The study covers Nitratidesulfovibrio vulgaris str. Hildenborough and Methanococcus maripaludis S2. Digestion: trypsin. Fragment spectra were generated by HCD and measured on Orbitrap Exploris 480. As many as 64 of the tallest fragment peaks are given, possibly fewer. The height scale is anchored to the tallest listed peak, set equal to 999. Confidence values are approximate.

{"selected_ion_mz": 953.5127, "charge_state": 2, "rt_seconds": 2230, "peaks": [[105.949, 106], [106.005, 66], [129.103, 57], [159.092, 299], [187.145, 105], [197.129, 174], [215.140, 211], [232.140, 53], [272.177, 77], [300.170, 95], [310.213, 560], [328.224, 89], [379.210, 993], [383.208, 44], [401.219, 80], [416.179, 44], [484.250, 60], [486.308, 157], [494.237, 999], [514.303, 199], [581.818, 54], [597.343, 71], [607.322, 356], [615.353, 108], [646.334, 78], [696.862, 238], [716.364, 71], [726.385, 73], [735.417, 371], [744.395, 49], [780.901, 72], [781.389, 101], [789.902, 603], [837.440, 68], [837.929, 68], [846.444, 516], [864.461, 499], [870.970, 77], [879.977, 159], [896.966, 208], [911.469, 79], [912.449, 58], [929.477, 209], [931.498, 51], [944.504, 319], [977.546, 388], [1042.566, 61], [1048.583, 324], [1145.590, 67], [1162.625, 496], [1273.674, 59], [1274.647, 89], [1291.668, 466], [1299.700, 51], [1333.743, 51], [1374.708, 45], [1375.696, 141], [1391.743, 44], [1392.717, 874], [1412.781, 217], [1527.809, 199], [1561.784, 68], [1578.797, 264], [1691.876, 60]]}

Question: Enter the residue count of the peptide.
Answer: A total of 16 residues.

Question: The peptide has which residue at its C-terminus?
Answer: Phenylalanine [F].

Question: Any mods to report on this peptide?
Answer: Yes. Reportable: deamidation on N13.

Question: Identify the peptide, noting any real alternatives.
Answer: LTLWTENAIEKIN[+0.9840]GRF, 99%

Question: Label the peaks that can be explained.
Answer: immonium W (159.092), a2 (187.145), b2-H2O (197.129), b2 (215.140), int. LW-CO (272.177), int. LW (300.170), b3-H2O (310.213), b3 (328.224), y3 (379.210), int. TLW-H2O (383.208), int. TLW (401.219), int. TENA (416.179), a4 (486.308), y4 (494.237), b4 (514.303), y10 2+ (581.818), b5-H2O (597.343), y5 (607.322), b5 (615.353), y11 2+ (646.334), y12 2+ (696.862), b6-H2O (726.385), y6 (735.417), b6 (744.395), y13-H2O 2+ (780.901), y13-NH3 2+ (781.389), y13 2+ (789.902), y14-H2O 2+ (837.440), y14-NH3 2+ (837.929), y14 2+ (846.444), y7 (864.461), b15 2+ (870.970), y15 2+ (896.966), b8-H2O (911.469), b8-NH3 (912.449), b8 (929.477), p-H2O 2+ (944.504), y8 (977.546), b9 (1042.566), y9 (1048.583), y10-NH3 (1145.590), y10 (1162.625), y11-NH3 (1274.647), y11 (1291.668), b11 (1299.700), y12-H2O (1374.708), y12-NH3 (1375.696), y12 (1392.717), b12 (1412.781), b13 (1527.809), y13 (1578.797), y14 (1691.876)